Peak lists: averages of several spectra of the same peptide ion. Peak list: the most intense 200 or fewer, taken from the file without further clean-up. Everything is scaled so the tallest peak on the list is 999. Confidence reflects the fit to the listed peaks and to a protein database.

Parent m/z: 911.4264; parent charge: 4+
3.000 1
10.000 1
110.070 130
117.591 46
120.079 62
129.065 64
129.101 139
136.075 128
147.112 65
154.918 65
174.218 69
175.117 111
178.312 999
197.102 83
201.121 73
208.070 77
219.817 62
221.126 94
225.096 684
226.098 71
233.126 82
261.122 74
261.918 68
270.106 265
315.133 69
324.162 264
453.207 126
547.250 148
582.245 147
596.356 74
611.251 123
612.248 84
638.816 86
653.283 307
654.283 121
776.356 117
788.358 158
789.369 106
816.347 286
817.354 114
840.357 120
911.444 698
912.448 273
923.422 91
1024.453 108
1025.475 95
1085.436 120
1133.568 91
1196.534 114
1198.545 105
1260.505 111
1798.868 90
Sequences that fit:
#1 SHVEEAYPGDILGLHN[+0.9840]HGTIQIGDTFTQGEM[+15.9949]MK, 0.45
#2 SHVEEAYPGDILGLHN[+0.9840]HGTIQIGDTFTQGEMM[+15.9949]K, 0.40
The doubt is over which residue is modified.
Source protein: Peptide chain release factor RF3 (prfC, P0A7I4); Position in protein: 354-386; Protein's organism: Escherichia coli
Labelled peaks (top candidate):
147.112  y1
611.251  y5
840.357  y7
1260.505  y11
225.096  b2
324.162  b3
453.207  b4
582.245  b5
653.283  b6
816.347  b7
1085.436  b10
1198.545  b11
129.101  y1-H2O
261.122  y2-NH3
547.250  y5-CH4SO
776.356  y7-CH4SO
923.422  y8-CH4SO
197.102  a2
788.358  a7
270.106  int(PGD)
315.133  int(QGE)
110.070  imm(H)
120.079  imm(F)
136.075  imm(Y)
226.098  b2 iso1
612.248  y5 iso1
654.283  b6 iso1
789.369  a7 iso1
817.354  b7 iso1

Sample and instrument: Sampled organism(s): Escherichia coli. The experiment used HCD for fragmentation.